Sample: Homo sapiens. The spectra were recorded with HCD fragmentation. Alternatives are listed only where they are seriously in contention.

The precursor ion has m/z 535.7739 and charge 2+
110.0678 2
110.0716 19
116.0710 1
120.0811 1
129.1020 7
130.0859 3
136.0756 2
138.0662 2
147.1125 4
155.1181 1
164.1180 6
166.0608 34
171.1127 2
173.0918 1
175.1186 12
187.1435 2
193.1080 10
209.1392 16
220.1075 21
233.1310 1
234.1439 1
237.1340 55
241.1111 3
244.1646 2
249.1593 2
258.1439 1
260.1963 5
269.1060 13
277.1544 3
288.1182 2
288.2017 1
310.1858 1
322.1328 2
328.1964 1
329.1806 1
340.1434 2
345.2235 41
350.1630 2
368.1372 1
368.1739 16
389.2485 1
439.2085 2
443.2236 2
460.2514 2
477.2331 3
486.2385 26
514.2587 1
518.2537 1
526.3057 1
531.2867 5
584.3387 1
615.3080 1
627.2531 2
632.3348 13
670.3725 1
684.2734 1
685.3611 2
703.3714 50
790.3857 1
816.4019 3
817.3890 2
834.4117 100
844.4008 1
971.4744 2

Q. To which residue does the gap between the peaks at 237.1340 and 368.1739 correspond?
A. Measured gap 131.0399 versus residue mass 131.0405: a match to methionine (M).

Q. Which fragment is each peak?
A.
- y1 +R, 175.1186
- y2 +L, 288.2017
- y3 +G, 345.2235
- y4 +D, 460.2514
- y5 +A, 531.2867
- y6 +T, 632.3348
- y7 +A, 703.3714
- y8 +M, 834.4117
- y9 +H, 971.4744
- y9++, 486.2385
- b2 +VH, 237.1340
- b3 +M, 368.1739
- b4 +A, 439.2085
- y3-NH3, 328.1964
- y4-NH3, 443.2236
- y5-NH3, 514.2587
- y6-NH3, 615.3080
- y7-H2O, 685.3611
- y8-H2O, 816.4019
- y8-NH3, 817.3890
- y9-H2O++, 477.2331
- b3-H2O, 350.1630
- a2, 209.1392
- int. GL, 171.1127
- int. AT, 173.0918
- int. HM-CO, 241.1111
- int. HM, 269.1060
- int. TAD, 288.1182
- int. HMA, 340.1434
- imm. H, 110.0716

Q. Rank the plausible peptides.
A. VHMATADGLR
Match probability: 99%

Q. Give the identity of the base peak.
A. What appears at m/z 834.4117 is y8, namely the last 8 residues (MATADGLR), charge 1+.

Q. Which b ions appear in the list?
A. b2, b3 and b4.

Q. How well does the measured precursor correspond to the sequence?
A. Since the calculated m/z is 535.7742, the error works out to -0.6 ppm.